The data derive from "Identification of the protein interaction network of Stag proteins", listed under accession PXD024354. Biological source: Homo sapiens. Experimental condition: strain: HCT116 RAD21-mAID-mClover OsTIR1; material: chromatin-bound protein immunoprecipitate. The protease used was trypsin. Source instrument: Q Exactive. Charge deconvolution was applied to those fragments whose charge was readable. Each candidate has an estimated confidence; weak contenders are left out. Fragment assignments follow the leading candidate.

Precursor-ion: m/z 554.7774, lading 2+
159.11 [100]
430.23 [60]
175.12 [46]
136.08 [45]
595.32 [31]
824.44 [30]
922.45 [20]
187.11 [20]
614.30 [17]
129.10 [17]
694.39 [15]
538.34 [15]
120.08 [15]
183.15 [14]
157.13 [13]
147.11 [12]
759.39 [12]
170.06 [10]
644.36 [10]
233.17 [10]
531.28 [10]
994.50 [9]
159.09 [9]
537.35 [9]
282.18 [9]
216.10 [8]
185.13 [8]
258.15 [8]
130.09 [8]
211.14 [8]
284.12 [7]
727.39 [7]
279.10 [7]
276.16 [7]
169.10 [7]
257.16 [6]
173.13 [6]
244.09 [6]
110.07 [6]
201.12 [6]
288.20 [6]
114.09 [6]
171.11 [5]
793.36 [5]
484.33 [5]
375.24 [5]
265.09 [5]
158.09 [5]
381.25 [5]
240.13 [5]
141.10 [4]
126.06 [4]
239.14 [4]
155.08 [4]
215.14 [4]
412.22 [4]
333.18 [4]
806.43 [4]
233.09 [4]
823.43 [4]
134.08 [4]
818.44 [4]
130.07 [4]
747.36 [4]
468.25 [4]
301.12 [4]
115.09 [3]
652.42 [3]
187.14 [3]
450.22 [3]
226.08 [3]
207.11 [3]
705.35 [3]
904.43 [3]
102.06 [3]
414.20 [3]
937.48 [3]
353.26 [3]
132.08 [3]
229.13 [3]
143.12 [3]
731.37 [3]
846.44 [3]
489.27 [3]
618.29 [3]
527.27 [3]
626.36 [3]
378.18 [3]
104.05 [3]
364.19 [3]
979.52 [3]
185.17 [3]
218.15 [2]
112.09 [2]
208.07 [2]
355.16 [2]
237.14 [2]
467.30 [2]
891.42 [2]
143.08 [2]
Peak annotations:
m/z 147.11: y1
m/z 276.16: y2
m/z 333.18: y3
m/z 430.23: y4
m/z 531.28: y5
m/z 644.36: y6
m/z 759.39: y7
m/z 922.45: y8
m/z 187.11: b2
m/z 129.10: y1-H2O
m/z 130.09: y1-NH3
m/z 258.15: y2-H2O
m/z 412.22: y4-H2O
m/z 169.10: b2-H2O
m/z 159.11: a2
m/z 284.12: int PGE
m/z 102.06: immonium E
m/z 136.08: immonium Y
Top hit: SVYDLTPGEK, confident
PTMs: none
Chemical formula: C49H77N11O18
Theoretical neutral mass: 1107.5448 Da
Mass error: -4.1 ppm
Matched intensity: 41%
Cleavages seen: 8 of 9
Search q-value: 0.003
Organism: Homo sapiens
Precursor neutral mass: 1107.540 Da
Termini: one end was not made by the enzyme
Order not shown by the fragments: S1-V2